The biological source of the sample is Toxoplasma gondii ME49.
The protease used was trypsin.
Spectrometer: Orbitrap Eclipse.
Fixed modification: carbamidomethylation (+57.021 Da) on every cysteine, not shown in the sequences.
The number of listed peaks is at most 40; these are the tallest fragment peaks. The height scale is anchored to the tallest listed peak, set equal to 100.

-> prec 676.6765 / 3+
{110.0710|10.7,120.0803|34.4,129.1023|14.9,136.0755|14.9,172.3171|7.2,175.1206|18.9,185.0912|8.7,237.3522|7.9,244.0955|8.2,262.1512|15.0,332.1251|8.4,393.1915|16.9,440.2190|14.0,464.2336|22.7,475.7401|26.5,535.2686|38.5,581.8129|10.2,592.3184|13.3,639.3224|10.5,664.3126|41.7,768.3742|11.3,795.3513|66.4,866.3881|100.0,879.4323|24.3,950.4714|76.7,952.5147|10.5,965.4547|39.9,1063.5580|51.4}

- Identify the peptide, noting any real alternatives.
  GLGHQVATDALVAMEAAMSR
How sure: fairly confident, 90%
Alternatives: none

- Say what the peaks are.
  866.39 = y8 | 950.47 = b10 | 795.35 = y7 | 1063.56 = b11 | 664.31 = y6 | 965.45 = y9 | 535.27 = y5 | 475.74 = b10^2 | 879.43 = b9 | 464.23 = y4 | 175.12 = y1 | 393.19 = y3 | 262.15 = y2 | 440.22 = b9^2 | 592.32 = b6 | 768.37 = y15^2 | 110.07 = imm H | 581.81 = b12^2

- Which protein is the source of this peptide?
  RNA-splicing ligase RtcB homolog (TGME49_207450, A0A125YNQ5), residues 278 to 297.